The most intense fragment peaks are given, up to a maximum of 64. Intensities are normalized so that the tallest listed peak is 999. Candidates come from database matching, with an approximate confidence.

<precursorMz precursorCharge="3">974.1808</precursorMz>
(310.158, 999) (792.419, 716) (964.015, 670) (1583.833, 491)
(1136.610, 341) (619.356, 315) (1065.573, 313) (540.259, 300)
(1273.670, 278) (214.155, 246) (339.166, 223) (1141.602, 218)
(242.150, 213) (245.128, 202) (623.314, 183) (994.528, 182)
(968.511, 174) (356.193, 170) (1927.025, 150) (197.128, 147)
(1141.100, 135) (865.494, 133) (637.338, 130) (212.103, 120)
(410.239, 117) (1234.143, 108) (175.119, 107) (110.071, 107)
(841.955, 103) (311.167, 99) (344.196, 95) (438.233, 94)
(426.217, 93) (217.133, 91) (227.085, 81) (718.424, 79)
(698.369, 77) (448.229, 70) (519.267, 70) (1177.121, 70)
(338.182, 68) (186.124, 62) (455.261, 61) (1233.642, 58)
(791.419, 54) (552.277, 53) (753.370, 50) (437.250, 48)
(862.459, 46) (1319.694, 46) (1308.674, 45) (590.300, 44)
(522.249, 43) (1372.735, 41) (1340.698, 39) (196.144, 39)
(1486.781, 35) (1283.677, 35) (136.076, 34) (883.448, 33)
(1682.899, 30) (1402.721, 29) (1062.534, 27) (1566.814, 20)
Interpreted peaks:
mz,ion
175.119,y1 +R
619.356,y5
718.424,y6 +V
865.494,y7 +F
1065.573,y9 +AE
1136.610,y10 +A
1273.670,y11 +H
637.338,y11++
1372.735,y12 +V
1486.781,y13 +N
1583.833,y14 +P
792.419,y14++
1682.899,y15 +V
841.955,y15++
1141.100,y18++ +K[Biotin]PF
1233.642,y20++ +NA
242.150,b2 +QL
356.193,b3 +N
455.261,b4 +V
1566.814,y14-NH3
338.182,b3-H2O
339.166,b3-NH3
437.250,b4-H2O
438.233,b4-NH3
552.277,b5-NH3
623.314,b6-NH3
1319.694,b10-H2O
214.155,a2
968.511,precursor-NH3+++
197.128,internal VP
212.103,internal PN
217.133,internal PF-CO
245.128,internal PF
344.196,internal PFV
410.239,internal VPNV
426.217,internal AK[Biotin]
448.229,internal PNVH
519.267,internal PNVHA
540.259,internal NAK[Biotin]
590.300,internal PNVHAA
698.369,internal K[Biotin]PFV
110.071,H immonium
1141.602,y18++ isotope
1234.143,y20++ isotope
Interpretation: QLNVNAK[Biotin]PFVPNVHAAEFVPSFLR, fairly confident, 90%
Molecular formula: C136H206N36O34S; Monoisotopic mass: 2919.5218 Da; Error: -0.4 ppm

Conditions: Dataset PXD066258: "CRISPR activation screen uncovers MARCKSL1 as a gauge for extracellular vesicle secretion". The sample analysed here came from Homo sapiens. The digestion used trypsin. Fragmentation = HCD.